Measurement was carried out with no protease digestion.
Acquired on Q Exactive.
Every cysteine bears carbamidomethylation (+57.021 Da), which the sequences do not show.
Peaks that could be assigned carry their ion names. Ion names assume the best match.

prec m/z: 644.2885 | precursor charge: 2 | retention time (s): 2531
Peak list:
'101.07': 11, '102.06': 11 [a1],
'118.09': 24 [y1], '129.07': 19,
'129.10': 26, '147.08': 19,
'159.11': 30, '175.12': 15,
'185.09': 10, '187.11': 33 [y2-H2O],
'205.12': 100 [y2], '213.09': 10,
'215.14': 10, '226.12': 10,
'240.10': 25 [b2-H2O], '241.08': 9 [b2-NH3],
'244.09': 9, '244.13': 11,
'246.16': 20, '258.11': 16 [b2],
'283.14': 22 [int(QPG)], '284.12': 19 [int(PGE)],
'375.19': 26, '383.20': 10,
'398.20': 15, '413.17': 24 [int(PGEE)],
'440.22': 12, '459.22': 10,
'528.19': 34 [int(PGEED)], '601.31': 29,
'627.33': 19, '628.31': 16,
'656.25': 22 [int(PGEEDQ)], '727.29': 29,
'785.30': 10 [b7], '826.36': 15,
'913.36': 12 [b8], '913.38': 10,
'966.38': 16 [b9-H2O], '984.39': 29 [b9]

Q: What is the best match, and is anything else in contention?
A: EQPGEEDQAVSV 99%